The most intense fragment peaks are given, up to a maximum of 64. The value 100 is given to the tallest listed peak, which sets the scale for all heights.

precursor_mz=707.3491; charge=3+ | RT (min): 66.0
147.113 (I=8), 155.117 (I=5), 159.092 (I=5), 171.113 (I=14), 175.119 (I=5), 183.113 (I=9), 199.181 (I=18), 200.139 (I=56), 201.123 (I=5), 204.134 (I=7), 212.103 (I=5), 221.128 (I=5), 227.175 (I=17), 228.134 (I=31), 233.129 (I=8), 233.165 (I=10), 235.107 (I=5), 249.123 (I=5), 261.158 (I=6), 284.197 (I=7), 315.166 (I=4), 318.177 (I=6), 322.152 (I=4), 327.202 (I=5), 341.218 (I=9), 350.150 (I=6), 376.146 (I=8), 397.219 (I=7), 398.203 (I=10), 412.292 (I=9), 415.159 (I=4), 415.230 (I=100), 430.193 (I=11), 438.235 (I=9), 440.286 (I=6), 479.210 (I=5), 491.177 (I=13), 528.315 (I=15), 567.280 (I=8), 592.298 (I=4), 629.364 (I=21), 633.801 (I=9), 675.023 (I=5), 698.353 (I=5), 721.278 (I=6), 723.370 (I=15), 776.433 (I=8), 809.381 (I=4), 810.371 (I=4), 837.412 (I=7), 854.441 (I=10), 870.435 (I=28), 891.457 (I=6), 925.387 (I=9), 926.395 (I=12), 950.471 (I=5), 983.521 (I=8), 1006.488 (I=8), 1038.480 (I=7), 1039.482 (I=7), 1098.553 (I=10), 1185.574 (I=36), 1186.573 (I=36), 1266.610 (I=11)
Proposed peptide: GLLGVGNNEPYDDFTIPNGK 99%
Modified residues: none | Precursor error: +1.5 ppm | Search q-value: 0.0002 | Measured neutral mass: 2119.025 Da | Residues whose order the peaks leave open: G1-L2, G6-E9, P10-Y11
Fragment annotation:
147.11,y1
204.13,y2
318.18,y3
415.23,y4
528.32,y5
629.36,y6
776.43,y7
891.46,y8
1006.49,y9
1266.61,y11
633.80,y11++
171.11,b2
284.20,b3
341.22,b4
440.29,b5
854.44,b9
397.22,y4-H2O
398.20,y4-NH3
837.41,b9-NH3
412.29,a5
327.20,int LGVG
415.16,int GNNE
491.18,int PYDD

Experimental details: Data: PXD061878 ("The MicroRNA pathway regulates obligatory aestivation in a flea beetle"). The sample derives from Psylliodes chrysocephalus. Conditions of this sample: material: whole body, adult females (pool of 4). For digestion, trypsin was used. Instrument: Q Exactive, HCD.